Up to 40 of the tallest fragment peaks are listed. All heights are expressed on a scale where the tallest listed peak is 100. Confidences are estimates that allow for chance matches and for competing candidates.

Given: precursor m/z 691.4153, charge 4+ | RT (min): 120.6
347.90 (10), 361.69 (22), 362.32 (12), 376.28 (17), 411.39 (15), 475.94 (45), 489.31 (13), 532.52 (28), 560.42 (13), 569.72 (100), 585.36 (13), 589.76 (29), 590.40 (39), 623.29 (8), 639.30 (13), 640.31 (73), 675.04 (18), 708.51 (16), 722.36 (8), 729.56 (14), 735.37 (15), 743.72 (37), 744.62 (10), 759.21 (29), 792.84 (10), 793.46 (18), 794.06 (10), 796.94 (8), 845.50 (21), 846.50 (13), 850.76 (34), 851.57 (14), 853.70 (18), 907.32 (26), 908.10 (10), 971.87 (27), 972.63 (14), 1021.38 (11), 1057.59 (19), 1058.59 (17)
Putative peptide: [+229.1629]-QQVHVELDVAK[+229.1629]PDLTAALK[+229.1629]
Reliability: 99%
Close rivals: nothing close
Formula: C116[13C]12H215N28[15N]3O35; Calculated mass: 2761.6311 Da; Precursor error: +0.4 ppm; Backbone bonds with an ion: 13 of 18; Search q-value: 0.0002; Organism: Homo sapiens; Neutral mass: 2761.632 Da
What each peak is: 361.69 = b4(2+); 376.28 = y1; 411.39 = b5(2+); 475.94 = b6(2+); 489.31 = y2; 532.52 = b7(2+); 560.42 = y3; 569.72 = b11(3+); 585.36 = b3; 589.76 = b8(2+); 639.30 = b9(2+); 640.31 = b13(3+); 675.04 = b10(2+); 722.36 = b4; 743.72 = y10(2+); 792.84 = y11(2+); 845.50 = y6; 846.50 = y6 isotope; 850.76 = y12(2+); 853.70 = b11(2+); 907.32 = y13(2+); 971.87 = y14(2+); 1021.38 = y15(2+); 1057.59 = y8

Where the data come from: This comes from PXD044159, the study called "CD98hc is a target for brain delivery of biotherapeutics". Derived from Homo sapiens. Cleaved with trypsin. Precursors were fragmented using CID; instrument: Orbitrap Fusion. Fragments were measured at unit resolution, so match them within 0.5 m/z.